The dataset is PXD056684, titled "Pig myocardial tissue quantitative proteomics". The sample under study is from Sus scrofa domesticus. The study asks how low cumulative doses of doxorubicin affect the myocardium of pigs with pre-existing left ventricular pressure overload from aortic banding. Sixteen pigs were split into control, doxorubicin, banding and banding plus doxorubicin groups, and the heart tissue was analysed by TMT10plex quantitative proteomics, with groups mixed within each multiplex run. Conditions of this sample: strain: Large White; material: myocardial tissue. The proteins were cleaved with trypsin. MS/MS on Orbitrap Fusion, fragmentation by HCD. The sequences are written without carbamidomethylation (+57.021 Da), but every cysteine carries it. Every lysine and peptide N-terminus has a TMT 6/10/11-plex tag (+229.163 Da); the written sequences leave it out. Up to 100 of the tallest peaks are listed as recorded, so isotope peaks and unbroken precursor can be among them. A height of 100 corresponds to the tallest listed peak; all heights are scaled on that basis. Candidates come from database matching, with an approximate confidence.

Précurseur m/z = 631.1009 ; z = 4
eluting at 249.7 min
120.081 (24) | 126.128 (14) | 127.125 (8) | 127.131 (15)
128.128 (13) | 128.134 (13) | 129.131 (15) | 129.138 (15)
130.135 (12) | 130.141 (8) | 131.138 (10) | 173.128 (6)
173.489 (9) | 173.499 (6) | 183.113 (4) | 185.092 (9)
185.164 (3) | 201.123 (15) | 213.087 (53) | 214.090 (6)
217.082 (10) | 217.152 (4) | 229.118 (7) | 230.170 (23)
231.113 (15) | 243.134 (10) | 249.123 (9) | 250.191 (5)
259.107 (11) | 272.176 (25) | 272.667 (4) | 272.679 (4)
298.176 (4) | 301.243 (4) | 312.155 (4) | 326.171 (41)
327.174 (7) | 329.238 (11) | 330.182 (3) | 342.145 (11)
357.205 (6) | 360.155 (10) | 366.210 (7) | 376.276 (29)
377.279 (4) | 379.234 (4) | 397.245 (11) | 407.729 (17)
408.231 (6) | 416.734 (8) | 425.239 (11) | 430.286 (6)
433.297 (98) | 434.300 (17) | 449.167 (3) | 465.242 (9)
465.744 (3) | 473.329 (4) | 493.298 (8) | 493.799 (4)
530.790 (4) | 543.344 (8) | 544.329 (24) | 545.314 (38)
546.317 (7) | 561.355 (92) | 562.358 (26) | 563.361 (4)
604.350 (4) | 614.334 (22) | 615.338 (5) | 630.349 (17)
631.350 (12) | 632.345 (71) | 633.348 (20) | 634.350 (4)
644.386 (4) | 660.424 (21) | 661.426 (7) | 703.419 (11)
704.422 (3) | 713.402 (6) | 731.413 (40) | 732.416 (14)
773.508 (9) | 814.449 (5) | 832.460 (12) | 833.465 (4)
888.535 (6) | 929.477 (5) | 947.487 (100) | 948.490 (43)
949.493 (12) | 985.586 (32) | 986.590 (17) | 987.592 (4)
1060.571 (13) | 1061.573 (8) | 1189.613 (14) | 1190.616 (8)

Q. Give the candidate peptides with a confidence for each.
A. VTDSVTDLEFTVPDLVQGK
Probability correct: 0.99

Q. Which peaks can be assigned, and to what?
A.
ion	m/z
b7	947.49
y2	433.30
y3	561.36
int(PD)	213.09
b7 isotope	948.49
int(PDL)	326.17
b5	731.41
b3	545.31
y7	985.59
y1	376.28
y3 isotope	562.36
imm(F)	120.08
y3-NH3	544.33
intact tag	230.17
b4-H2O	614.33
y4	660.42
y7 isotope	986.59
y2 isotope	434.30
int(FT-H2O)	231.11
int(VT)	201.12
tag reporter	129.13
tag reporter	129.14
tag reporter	127.13
b9	1189.61
tag reporter	126.13
b5 isotope	732.42
tag reporter	128.13
b8	1060.57
tag reporter	128.13
b6	832.46
b7 2nd isotope	949.49
tag reporter	130.14
b1	329.24
int(VPDL)	425.24
a5	703.42
int(TD)	217.08
tag reporter	131.14
int(LE)	243.13
int(PD-CO)	185.09
y5	773.51
int(FT)	249.12
tag reporter	127.13
y7^2	493.30
b9 isotope	1190.62
y3-H2O	543.34
tag reporter	130.14
b8 isotope	1061.57
y4 isotope	661.43
b3 isotope	546.32
int(PDL) isotope	327.17
int(DL)	229.12
int(VT-CO)	173.13
y6	888.54
b2	430.29
int(PD) isotope	214.09
b5-H2O	713.40
b4-H2O isotope	615.34
b6-H2O	814.45
b7-H2O	929.48
int(VT-H2O)	183.11
a1	301.24
y7^2 isotope	493.80
y3 2nd isotope	563.36
y3-NH3^2	272.67
y1 isotope	377.28
y7 2nd isotope	987.59
y2^2	217.15
int(VPD)	312.16
b6 isotope	833.47
int(TVP)	298.18
a5 isotope	704.42

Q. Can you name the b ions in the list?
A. b1, b2, b3, b5, b6, b7, b8 and b9.

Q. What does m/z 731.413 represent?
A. The ion b5 gives the peak at m/z 731.413; it corresponds to the first 5 residues (VTDSV), charge 1+.

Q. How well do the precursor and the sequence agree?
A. Referenced to the computed m/z of 631.1005, the error is +0.6 ppm.